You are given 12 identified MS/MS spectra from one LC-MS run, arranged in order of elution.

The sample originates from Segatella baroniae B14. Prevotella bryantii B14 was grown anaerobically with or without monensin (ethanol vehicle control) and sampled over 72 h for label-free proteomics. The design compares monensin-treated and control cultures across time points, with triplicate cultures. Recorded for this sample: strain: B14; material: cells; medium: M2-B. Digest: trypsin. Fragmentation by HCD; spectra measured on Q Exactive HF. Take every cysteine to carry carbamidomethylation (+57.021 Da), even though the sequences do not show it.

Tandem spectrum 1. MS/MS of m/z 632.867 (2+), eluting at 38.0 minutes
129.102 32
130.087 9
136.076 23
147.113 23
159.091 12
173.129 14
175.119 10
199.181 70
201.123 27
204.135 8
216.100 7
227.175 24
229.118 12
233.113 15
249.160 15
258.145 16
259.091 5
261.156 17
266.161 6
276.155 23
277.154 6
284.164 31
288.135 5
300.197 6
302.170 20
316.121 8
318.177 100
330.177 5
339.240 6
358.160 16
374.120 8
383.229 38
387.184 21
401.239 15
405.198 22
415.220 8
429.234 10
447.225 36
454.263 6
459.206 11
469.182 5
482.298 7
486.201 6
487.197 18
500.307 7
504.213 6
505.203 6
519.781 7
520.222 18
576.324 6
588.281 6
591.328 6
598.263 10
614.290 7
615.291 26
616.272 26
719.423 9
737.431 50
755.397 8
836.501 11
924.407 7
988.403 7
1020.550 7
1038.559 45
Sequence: IISDVPLKDHK [0.99]
Assignments: 199.181 -> a2; 737.431 -> y6; 1038.559 -> y9; 129.102 -> y1-H2O; 227.175 -> b2; 147.113 -> y1; 401.239 -> a4; 836.501 -> y7; 429.234 -> b4; 130.087 -> y1-NH3; 719.423 -> y6-H2O; 415.220 -> ISDV internal; 1020.550 -> y9-H2O; 519.781 -> y9++; 266.161 -> y2-H2O; 576.324 -> y10++; 339.240 -> PLK internal; 591.328 -> PLKDH internal; 454.263 -> PLKD internal

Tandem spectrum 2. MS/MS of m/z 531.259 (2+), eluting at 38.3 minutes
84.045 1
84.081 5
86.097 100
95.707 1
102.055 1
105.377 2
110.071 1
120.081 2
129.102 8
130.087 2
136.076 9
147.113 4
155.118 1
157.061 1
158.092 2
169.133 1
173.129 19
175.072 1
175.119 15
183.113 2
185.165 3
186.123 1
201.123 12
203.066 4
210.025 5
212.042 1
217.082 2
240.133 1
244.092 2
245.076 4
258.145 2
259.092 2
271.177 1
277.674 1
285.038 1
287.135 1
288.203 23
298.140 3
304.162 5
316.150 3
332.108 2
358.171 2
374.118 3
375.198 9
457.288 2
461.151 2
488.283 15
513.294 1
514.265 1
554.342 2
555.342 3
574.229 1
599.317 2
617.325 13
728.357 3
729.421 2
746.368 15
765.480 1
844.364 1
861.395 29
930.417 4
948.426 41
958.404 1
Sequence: ISDEELAER [0.99]
Assignments: 86.097 -> immonium L/I; 948.426 -> y8; 861.395 -> y7; 173.129 -> a2; 746.368 -> y6; 488.283 -> y4; 175.119 -> y1; 617.325 -> y5; 201.123 -> b2; 375.198 -> y3; 304.162 -> y2; 930.417 -> y8-H2O; 245.076 -> DE internal; 203.066 -> SD internal; 298.140 -> b3-H2O; 728.357 -> y6-H2O; 316.150 -> b3; 374.118 -> DEE internal; 332.108 -> SDE internal; 217.082 -> DE-CO internal; 183.113 -> b2-H2O; 461.151 -> SDEE internal; 259.092 -> EE internal; 358.171 -> y3-NH3; 158.092 -> y1-NH3; 599.317 -> y5-H2O; 84.045 -> immonium E-H2O; 175.072 -> SD-CO internal; 287.135 -> y2-NH3; 102.055 -> immonium E; 574.229 -> b5; 844.364 -> y7-NH3

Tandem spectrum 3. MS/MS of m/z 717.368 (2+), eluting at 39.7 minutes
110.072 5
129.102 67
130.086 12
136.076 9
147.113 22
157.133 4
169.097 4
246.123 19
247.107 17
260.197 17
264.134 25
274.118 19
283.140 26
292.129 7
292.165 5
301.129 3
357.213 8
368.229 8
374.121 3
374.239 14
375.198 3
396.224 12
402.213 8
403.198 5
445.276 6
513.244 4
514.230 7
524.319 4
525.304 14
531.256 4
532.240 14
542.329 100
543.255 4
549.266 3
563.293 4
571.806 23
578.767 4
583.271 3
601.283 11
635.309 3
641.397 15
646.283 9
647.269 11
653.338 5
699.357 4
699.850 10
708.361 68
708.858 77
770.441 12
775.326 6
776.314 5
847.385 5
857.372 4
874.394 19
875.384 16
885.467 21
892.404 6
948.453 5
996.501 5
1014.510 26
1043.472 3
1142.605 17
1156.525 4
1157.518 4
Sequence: QYKEDEVPANLK [0.99]
Assignments: 542.329 -> y5; 708.858 -> precursor-NH3++; 708.361 -> precursor-H2O++; 129.102 -> y1-H2O; 1014.510 -> y9; 283.140 -> PAN internal; 264.134 -> a2; 571.806 -> y10++; 147.113 -> y1; 885.467 -> y8; 874.394 -> b7-H2O; 274.118 -> b2-H2O; 1142.605 -> y10; 260.197 -> y2; 875.384 -> b7-NH3; 641.397 -> y6; 374.239 -> y3; 532.240 -> b4-NH3; 525.304 -> y5-NH3; 770.441 -> y7; 130.086 -> y1-NH3; 396.224 -> PANL internal; 647.269 -> b5-NH3; 136.076 -> immonium Y; 646.283 -> b5-H2O; 402.213 -> b3-H2O; 357.213 -> y3-NH3; 292.129 -> b2; 445.276 -> y4; 892.404 -> b7; 775.326 -> b6-H2O; 776.314 -> b6-NH3; 996.501 -> y9-H2O; 403.198 -> b3-NH3; 653.338 -> y11++; 292.165 -> YK internal; 169.097 -> PA internal; 578.767 -> b10-H2O++; 1157.518 -> b10-NH3; 531.256 -> b4-H2O; 563.293 -> y10-NH3++; 1156.525 -> b10-H2O; 1043.472 -> b9-NH3; 635.309 -> b11-H2O++; 374.121 -> EDE internal; 549.266 -> b4

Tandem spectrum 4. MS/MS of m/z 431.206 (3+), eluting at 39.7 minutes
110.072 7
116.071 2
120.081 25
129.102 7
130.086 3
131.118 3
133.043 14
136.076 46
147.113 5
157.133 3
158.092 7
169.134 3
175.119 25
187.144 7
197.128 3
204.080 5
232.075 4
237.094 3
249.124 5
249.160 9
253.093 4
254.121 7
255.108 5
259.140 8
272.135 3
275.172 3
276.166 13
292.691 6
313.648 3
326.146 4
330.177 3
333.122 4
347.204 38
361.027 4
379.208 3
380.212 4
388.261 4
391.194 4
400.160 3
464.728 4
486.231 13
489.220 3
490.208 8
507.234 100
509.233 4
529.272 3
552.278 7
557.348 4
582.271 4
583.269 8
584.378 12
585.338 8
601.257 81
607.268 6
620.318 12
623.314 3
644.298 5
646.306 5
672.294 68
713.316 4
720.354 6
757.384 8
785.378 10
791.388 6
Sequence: DRVDDALCATR [0.99]
Assignments: 507.234 -> y4; 601.257 -> b5; 672.294 -> b6; 347.204 -> y3; 175.119 -> y1; 133.043 -> immonium C(cam); 486.231 -> b4; 276.166 -> y2; 620.318 -> y5; 785.378 -> b7; 757.384 -> a7; 259.140 -> y2-NH3; 490.208 -> y4-NH3; 254.121 -> y4++; 158.092 -> y1-NH3; 204.080 -> CA-CO internal; 646.306 -> precursor++; 255.108 -> b2-NH3; 644.298 -> a6; 232.075 -> CA internal; 333.122 -> CAT internal; 272.135 -> b2; 489.220 -> y4-H2O; 330.177 -> y3-NH3

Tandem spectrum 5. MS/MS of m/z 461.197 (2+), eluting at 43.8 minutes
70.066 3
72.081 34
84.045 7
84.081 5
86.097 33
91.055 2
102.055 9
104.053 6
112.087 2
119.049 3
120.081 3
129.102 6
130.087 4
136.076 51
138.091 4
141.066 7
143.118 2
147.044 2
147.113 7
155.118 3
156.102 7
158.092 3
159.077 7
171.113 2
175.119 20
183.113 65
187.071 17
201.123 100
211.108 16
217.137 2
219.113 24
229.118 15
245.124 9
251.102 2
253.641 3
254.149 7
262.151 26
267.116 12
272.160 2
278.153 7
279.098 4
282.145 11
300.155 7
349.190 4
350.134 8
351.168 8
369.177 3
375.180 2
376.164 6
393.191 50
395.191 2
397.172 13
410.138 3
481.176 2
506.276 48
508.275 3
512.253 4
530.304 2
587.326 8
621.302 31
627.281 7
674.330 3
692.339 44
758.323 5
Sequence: YMDYAMK [0.90]
Assignments: 136.076 -> immonium Y; 267.116 -> a2; 278.153 -> y2; 627.281 -> y5; 147.113 -> y1; 129.102 -> y1-H2O; 104.053 -> immonium M; 84.081 -> immonium K-NH3; 758.323 -> y6; 349.190 -> y3; 512.253 -> y4; 130.087 -> y1-NH3; 410.138 -> b3
Probable second peptide in the scan: EVADIMSR [z=2] - 175.119 -> y1; 229.118 -> b2; 262.151 -> y2; 300.155 -> b3; 393.191 -> y3; 506.276 -> y4; 621.302 -> y5; 692.339 -> y6

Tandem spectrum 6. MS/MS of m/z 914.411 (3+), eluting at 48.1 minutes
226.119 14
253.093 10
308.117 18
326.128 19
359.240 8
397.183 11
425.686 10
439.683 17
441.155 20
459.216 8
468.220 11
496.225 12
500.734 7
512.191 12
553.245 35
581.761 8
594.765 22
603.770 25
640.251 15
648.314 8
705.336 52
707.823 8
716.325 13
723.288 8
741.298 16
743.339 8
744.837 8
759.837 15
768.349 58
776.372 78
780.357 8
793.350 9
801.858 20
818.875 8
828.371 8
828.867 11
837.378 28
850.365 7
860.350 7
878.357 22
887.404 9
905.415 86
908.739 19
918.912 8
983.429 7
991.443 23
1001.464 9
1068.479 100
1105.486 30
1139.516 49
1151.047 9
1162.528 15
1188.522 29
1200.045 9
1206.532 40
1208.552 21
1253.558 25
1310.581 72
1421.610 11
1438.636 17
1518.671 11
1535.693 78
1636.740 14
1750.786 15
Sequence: GMHDAQTHLNTPQGNAYEAGCEIAR [0.99]
Assignments: 1068.479 -> y9; 905.415 -> y8; 776.372 -> y7; 1535.693 -> y14; 1310.581 -> y12; 768.349 -> y14++; 705.336 -> y6; 1139.516 -> y10; 1206.532 -> b11; 553.245 -> b10++; 1105.486 -> b10; 1188.522 -> b11-H2O; 837.378 -> b16++; 603.770 -> b11++; 1253.558 -> y11; 991.443 -> b9; 594.765 -> b11-H2O++; 878.357 -> b8; 1208.552 -> y22++; 441.155 -> b4; 801.858 -> b15++; 326.128 -> b3; 908.739 -> precursor-NH3+++; 308.117 -> b3-H2O; 1438.636 -> y13; 439.683 -> b8++; 741.298 -> b7; 640.251 -> b6; 759.837 -> y14-NH3++; 1750.786 -> y16; 1636.740 -> y15; 226.119 -> PQ internal; 716.325 -> b13++; 496.225 -> b9++; 512.191 -> b5; 828.867 -> b16-NH3++; 397.183 -> PQGN internal; 1518.671 -> y14-NH3; 1421.610 -> y13-NH3; 468.220 -> PQGNA internal; 253.093 -> HD internal; 793.350 -> b15-NH3++; 887.404 -> y8-H2O; 1200.045 -> y22-NH3++; 1151.047 -> y21++; 828.371 -> b16-H2O++; 918.912 -> b17++; 648.314 -> y5; 818.875 -> y15++; 359.240 -> y3; 744.837 -> b14++; 723.288 -> b7-H2O; 983.429 -> b18++; 850.365 -> a8; 860.350 -> b8-H2O

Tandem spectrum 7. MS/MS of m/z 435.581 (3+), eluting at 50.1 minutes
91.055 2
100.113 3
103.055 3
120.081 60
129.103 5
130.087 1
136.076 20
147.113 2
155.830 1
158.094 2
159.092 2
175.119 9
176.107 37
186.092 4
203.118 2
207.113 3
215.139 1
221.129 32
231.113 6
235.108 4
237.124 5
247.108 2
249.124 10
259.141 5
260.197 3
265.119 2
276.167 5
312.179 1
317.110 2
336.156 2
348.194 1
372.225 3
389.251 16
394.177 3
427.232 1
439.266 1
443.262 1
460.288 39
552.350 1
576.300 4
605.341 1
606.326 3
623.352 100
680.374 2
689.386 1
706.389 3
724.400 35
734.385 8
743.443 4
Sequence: LKINM[Oxidation]ISNDLK [0.90]
Assignments: 129.103 -> y1-H2O; 576.300 -> y5; 260.197 -> y2; 147.113 -> y1; 552.350 -> b5-CH4SO; 689.386 -> y6; 130.087 -> y1-NH3
Probable second peptide in the scan: FTYALTR [z=2] - 175.119 -> y1; 249.124 -> b2; 276.167 -> y2; 389.251 -> y3; 460.288 -> y4; 623.352 -> y5; 724.400 -> y6

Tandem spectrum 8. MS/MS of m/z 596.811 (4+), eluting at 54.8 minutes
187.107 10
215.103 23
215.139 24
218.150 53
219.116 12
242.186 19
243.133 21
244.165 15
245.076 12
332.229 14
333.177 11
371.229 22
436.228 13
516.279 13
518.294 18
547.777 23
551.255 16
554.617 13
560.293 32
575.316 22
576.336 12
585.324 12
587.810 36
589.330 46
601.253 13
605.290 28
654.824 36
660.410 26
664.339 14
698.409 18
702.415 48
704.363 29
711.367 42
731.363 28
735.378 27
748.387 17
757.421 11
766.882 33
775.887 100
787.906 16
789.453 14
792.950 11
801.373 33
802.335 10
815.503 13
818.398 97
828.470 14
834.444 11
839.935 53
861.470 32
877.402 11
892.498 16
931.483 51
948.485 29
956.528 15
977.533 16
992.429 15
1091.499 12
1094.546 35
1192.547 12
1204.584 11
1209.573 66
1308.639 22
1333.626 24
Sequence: VDEEGAGAAAGLKEGDVIIAADGKK [0.99]
Assignments: 702.415 -> y7; 589.330 -> y6; 215.103 -> b2; 518.294 -> y5; 892.498 -> y19++; 956.528 -> y21++; 828.470 -> y17++; 332.229 -> y3; 815.503 -> y8; 792.950 -> y16++; 187.107 -> a2

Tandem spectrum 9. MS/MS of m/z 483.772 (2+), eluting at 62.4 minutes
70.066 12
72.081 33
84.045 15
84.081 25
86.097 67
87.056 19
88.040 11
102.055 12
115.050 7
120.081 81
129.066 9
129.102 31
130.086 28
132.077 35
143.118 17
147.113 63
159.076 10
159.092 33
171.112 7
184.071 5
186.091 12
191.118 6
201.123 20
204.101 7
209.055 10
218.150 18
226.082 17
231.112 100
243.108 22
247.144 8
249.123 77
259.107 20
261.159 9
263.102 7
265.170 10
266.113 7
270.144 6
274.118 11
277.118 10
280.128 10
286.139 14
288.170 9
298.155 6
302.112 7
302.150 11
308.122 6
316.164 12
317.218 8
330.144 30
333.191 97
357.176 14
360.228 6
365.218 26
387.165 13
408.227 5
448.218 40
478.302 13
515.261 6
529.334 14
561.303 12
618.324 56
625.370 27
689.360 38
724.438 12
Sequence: NQVFLFAK [0.99]
Assignments: 120.081 -> immonium F; 86.097 -> immonium L/I; 147.113 -> y1; 72.081 -> immonium V; 129.102 -> y1-H2O; 130.086 -> y1-NH3; 625.370 -> y5; 365.218 -> y3; 84.081 -> immonium K-NH3; 243.108 -> b2; 201.123 -> y2-NH3; 87.056 -> a1; 218.150 -> y2; 226.082 -> b2-NH3; 84.045 -> immonium Q-NH3; 478.302 -> y4; 724.438 -> y6; 360.228 -> VFL internal; 408.227 -> FLF internal
Probable second peptide in the scan: EFAGIDWK [z=2] - 277.118 -> b2; 333.191 -> y2; 448.218 -> y3; 561.303 -> y4; 618.324 -> y5; 689.360 -> y6

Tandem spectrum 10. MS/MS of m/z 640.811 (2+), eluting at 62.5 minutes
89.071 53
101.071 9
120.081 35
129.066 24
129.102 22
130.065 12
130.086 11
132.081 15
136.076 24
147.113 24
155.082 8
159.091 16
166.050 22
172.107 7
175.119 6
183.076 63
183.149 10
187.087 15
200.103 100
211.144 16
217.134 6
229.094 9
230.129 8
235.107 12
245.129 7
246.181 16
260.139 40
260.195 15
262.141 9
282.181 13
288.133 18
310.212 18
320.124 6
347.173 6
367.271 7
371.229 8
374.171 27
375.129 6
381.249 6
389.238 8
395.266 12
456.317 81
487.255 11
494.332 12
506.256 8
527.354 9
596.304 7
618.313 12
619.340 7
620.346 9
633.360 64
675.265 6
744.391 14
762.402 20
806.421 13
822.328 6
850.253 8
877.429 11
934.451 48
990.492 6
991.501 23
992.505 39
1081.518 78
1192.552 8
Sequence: AQFGDEPFELK [0.99]
Assignments: 200.103 -> b2; 1081.518 -> y9; 633.360 -> y5; 183.076 -> b2-NH3; 934.451 -> y8; 120.081 -> immonium F; 374.171 -> EPF internal; 147.113 -> y1; 129.102 -> y1-H2O; 762.402 -> y6; 260.195 -> y2; 744.391 -> y6-H2O; 877.429 -> y7; 487.255 -> PFEL internal; 130.086 -> y1-NH3; 101.071 -> immonium Q; 389.238 -> y3; 1192.552 -> y10-NH3; 371.229 -> y3-H2O; 172.107 -> a2; 245.129 -> PF internal; 217.134 -> PF-CO internal; 347.173 -> b3; 320.124 -> FGD internal

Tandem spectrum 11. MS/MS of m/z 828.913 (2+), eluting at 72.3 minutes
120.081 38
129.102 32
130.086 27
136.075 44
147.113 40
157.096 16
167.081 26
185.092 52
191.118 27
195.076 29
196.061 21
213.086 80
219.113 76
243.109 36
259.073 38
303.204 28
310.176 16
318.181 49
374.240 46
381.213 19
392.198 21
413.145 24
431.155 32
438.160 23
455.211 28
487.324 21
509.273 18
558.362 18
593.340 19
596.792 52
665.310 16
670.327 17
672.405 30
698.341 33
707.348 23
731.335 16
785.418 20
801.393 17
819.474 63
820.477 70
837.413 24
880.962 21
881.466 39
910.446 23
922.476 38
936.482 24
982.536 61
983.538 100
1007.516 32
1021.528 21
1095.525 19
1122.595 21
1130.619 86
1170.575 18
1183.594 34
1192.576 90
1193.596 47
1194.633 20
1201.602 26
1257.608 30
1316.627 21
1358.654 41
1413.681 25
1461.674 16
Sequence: AFVFPGQGSQFVGMGK [0.90]
Assignments: 1192.576 -> y12; 219.113 -> b2; 596.792 -> y12++; 318.181 -> b3; 147.113 -> y1; 120.081 -> immonium F; 243.109 -> GQG internal; 129.102 -> y1-H2O; 191.118 -> a2; 130.086 -> y1-NH3; 910.446 -> y9; 392.198 -> y4; 1095.525 -> y11; 670.327 -> y13++

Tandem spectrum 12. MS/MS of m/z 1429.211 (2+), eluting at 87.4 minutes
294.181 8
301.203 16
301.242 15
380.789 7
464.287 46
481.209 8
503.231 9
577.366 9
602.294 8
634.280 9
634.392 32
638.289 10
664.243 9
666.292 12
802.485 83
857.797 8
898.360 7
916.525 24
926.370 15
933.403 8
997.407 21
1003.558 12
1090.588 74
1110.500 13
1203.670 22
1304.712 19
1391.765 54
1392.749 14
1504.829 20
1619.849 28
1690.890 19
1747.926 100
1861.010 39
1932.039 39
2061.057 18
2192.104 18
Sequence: YVAM[Oxidation]GGAMEALGADISTISSNPAGIGLFK [0.99]
Assignments: 1747.926 -> y18; 802.485 -> y8; 1090.588 -> y11; 1391.765 -> y14; 464.287 -> y4; 1932.039 -> y20; 1861.010 -> y19; 634.392 -> y6; 1619.849 -> y16; 916.525 -> y9; 1203.670 -> y12; 997.407 -> b10; 1504.829 -> y15; 1690.890 -> y17; 1304.712 -> y13; 2192.104 -> y22; 2061.057 -> y21; 926.370 -> b9; 1110.500 -> b11; 1003.558 -> y10; 666.292 -> b7; 577.366 -> y5; 294.181 -> y2; 481.209 -> b4; 602.294 -> b7-CH4SO